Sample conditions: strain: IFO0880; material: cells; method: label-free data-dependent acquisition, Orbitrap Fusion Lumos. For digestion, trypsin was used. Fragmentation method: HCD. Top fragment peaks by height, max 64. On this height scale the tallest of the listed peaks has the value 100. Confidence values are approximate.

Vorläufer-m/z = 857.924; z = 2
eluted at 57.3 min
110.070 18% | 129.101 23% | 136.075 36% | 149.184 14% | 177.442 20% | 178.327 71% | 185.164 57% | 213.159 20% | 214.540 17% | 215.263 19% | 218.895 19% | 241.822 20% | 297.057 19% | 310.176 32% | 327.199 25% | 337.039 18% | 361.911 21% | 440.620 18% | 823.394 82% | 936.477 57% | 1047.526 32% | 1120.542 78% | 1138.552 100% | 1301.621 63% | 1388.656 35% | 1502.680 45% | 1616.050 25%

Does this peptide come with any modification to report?
Yes, the peptide has oxidation on W6.

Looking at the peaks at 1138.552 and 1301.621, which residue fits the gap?
Between the peaks lies a gap of 163.069, matching tyrosine (Y), for which the residue mass is 163.063.

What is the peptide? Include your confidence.
#1 VLNSYW(+15.99)INQDGVYK: 90%

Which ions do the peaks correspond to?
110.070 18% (unassigned) | 129.101 23% (y1-H2O) | 136.075 36% (immonium Y) | 149.184 14% (unassigned) | 177.442 20% (unassigned) | 178.327 71% (unassigned) | 185.164 57% (a2) | 213.159 20% (b2) | 214.540 17% (unassigned) | 215.263 19% (unassigned) | 218.895 19% (unassigned) | 241.822 20% (unassigned) | 297.057 19% (unassigned) | 310.176 32% (y2) | 327.199 25% (b3) | 337.039 18% (unassigned) | 361.911 21% (unassigned) | 440.620 18% (unassigned) | 823.394 82% (y7) | 936.477 57% (y8) | 1047.526 32% (unassigned) | 1120.542 78% (y9-H2O) | 1138.552 100% (y9) | 1301.621 63% (y10) | 1388.656 35% (y11) | 1502.680 45% (y12) | 1616.050 25% (unassigned)